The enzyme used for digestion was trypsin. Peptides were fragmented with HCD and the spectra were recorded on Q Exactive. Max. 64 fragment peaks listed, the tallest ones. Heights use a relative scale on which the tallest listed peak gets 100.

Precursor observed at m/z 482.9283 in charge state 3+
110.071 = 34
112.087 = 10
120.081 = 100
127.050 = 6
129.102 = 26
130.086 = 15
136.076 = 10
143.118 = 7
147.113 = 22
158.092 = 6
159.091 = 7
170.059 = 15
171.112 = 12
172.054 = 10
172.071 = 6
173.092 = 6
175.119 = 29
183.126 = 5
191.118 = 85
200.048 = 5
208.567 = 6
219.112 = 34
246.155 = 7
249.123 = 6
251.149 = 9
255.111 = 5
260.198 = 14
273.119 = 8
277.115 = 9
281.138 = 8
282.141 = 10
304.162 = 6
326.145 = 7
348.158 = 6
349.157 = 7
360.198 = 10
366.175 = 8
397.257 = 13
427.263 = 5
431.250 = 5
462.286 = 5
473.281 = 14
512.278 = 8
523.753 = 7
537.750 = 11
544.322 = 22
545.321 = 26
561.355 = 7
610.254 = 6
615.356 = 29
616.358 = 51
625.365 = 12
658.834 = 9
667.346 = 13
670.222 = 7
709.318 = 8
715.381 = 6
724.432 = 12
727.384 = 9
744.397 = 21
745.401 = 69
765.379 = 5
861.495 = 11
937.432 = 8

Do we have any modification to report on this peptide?
None.

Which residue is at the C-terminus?
Lysine, K.

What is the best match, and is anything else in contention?
IGNTAEHVIDHLK [0.99]

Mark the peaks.
imm. H at 110.07 | y1-H2O+ at 129.10 | y1-NH3+ at 130.09 | a2+ at 143.12 | y1+ at 147.11 | b2+ at 171.11 | y2+ at 260.20 | y3+ at 397.26 | y7++ at 431.25 | y4+ at 512.28 | y5+ at 625.37 | y12-NH3++ at 658.83 | y12++ at 667.35 | y6+ at 724.43 | y7+ at 861.50

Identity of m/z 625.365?
The peak at m/z 625.365 belongs to y5+, i.e. the last 5 residues (IDHLK), charge 1+.